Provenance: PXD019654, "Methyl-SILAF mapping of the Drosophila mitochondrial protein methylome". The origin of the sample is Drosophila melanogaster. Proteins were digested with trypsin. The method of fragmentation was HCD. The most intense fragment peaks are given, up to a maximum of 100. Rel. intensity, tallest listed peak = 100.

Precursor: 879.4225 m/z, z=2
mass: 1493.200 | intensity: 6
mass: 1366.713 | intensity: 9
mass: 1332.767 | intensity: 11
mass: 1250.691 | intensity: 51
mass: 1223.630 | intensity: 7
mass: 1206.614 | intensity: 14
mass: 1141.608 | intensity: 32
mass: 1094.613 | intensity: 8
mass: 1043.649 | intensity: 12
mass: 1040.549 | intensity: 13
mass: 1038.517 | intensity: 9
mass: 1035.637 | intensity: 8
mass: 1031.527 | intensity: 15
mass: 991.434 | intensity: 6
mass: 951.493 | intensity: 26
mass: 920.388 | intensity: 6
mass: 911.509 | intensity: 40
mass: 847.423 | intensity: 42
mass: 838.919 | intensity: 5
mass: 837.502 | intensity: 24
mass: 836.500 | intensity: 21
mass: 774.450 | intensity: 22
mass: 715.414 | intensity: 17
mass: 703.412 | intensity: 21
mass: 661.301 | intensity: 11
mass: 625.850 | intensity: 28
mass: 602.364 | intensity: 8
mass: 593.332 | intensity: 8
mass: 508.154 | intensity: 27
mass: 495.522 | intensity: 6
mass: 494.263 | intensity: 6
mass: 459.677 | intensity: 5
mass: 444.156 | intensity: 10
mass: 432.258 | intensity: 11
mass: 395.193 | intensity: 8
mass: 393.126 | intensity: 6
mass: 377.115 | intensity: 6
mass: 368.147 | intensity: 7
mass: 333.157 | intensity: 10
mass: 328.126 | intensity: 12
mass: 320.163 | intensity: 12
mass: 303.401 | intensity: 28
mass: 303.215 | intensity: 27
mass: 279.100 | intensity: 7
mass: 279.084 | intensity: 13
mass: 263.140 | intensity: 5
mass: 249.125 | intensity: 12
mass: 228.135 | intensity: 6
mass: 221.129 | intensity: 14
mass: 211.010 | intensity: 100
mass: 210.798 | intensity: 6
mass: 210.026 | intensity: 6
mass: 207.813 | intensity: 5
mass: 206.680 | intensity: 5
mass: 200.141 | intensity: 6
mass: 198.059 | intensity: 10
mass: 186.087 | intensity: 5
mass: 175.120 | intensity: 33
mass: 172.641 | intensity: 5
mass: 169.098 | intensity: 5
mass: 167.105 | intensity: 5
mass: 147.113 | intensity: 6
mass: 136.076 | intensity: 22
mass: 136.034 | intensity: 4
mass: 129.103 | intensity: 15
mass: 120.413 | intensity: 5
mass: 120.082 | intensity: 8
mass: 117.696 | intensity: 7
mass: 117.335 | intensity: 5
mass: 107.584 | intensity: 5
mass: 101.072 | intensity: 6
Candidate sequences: {"M[+15.9949]MNDPLEHATGIEKR": "possible, 50%", "MM[+15.9949]NDPLEHATGIEKR": "possible, 45%"}
Observed mass: 1756.830 Da
Peak labels for the leading candidate: 175.120 (y1) | 279.084 (b2) | 303.215 (y2) | 393.126 (b3) | 432.258 (y3) | 444.156 (b4-CH4SO) | 508.154 (b4) | 602.364 (y5) | 625.850 (y11++) | 703.412 (y6) | 774.450 (y7) | 847.423 (precursor-CH4SO++) | 911.509 (y8) | 991.434 (b9-CH4SO) | 1040.549 (y9) | 1250.691 (y11)